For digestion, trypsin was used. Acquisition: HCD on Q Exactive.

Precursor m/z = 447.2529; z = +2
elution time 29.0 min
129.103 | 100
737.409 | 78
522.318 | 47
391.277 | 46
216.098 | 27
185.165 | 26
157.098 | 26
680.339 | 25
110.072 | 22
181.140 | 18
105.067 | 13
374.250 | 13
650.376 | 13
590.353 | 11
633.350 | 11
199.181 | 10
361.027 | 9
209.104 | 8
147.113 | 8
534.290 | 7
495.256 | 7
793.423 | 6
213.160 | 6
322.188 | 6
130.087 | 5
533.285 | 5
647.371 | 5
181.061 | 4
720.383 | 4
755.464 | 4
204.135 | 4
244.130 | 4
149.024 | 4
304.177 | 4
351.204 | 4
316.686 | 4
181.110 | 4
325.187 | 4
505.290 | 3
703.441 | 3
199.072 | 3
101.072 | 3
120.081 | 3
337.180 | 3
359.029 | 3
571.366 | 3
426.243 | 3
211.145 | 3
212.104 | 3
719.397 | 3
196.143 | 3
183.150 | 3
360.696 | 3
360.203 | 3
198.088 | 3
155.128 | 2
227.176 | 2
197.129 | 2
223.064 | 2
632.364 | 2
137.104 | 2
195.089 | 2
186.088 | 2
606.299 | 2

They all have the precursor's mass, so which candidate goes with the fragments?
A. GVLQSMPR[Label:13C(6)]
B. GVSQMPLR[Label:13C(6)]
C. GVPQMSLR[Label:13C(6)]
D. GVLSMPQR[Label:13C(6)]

B
The b and y ion matches total 3 for A, 7 for B, 3 for C and 3 for D.

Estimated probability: 99%
Peak identities:
ion	m/z
y1	181.140
y3	391.277
y4	522.318
y5	650.376
y6	737.409
b2	157.098
b3	244.130
y3-17	374.250
y4-17	505.290
y5-17	633.350
y6-18	719.397
y6-17	720.383
y6-18(2+)	360.203
y6-17(2+)	360.696
a2	129.103
internal PL-28	183.150
internal SQ-18	198.088
internal PL	211.145
internal SQ	216.098
imm Q	101.072